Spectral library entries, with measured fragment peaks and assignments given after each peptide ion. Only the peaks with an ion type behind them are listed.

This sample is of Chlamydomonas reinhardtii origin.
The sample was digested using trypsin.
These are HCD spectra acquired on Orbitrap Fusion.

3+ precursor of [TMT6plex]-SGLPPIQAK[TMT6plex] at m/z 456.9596
487.308[100] b(3)
575.372[32] y(3)
447.313[27] y(2)
376.276[18] y(1)
459.314[12] a(3)
558.346[10] y(3)-NH3
374.224[9] b(2)
688.456[6] y(4)
794.496[5] b(6)
785.511[5] y(5)
766.504[5] a(6)
230.171[4] whole tag
441.784[4] y(6)^2
584.361[3] b(4)
557.360[3] y(3)-H2O
101.071[3] immonium Q
436.255[2] internal PPIQ
339.201[1] internal PIQ
768.484[1] y(5)-NH3
Estimated confidence: 0.99

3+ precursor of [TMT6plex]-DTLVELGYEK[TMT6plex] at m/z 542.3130
787.442[100] b(5)
725.405[65] y(4)
505.319[61] y(2)
658.399[50] b(4)
559.329[50] b(3)
376.276[43] y(1)
136.076[33] immonium Y
668.383[29] y(3)
957.548[28] b(7)
193.097[12] internal GY-CO
446.246[11] b(2)
900.526[10] b(6)
230.171[9] whole tag
838.487[9] y(5)
759.446[9] a(5)
487.308[9] y(2)-H2O
102.055[6] immonium E
531.335[5] a(3)
630.401[4] a(4)
967.531[4] y(6)
334.695[4] y(3)^2
221.092[3] internal GY
345.198[3] b(1)
265.119[3] internal YE-CO
229.119[3] internal VE
707.391[3] y(4)-H2O
215.139[3] internal TL
244.159[3] y(2)-H2O^2
293.114[2] internal YE
939.531[2] b(7)-H2O
872.531[2] a(6)
418.251[2] a(2)
197.128[1] internal TL-H2O
171.112[1] internal LG
419.749[1] y(5)^2
Estimated confidence: 0.99

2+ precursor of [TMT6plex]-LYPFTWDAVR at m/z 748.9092
991.502[100] y(8)
343.255[68] b(1)
345.225[67] y(3)
506.319[66] b(2)
1154.566[55] y(9)
230.171[50] whole tag
1152.596[39] b(7)
175.119[31] y(1)
315.260[28] a(1)
851.489[26] b(5)
1223.633[17] b(8)
478.324[13] a(2)
1322.696[9] b(9)
894.447[9] y(7)
159.092[8] immonium W
647.282[8] internal PFTWD
739.908[6] p-H2O^2
257.161[6] y(2)-NH3
833.474[5] b(5)-H2O
646.329[5] y(5)
302.114[5] internal WD
403.162[5] internal TWD
1137.546[5] y(9)-NH3
158.093[4] y(1)-NH3
974.481[4] y(8)-NH3
460.253[4] y(4)
1037.571[3] b(6)
328.200[3] y(3)-NH3
823.498[3] a(5)
1136.554[3] y(9)-H2O
443.224[3] y(4)-NH3
346.177[3] internal PFT
1009.573[3] a(6)
274.188[3] y(2)
373.152[2] internal WDA
171.113[2] internal AV
Estimated confidence: 0.99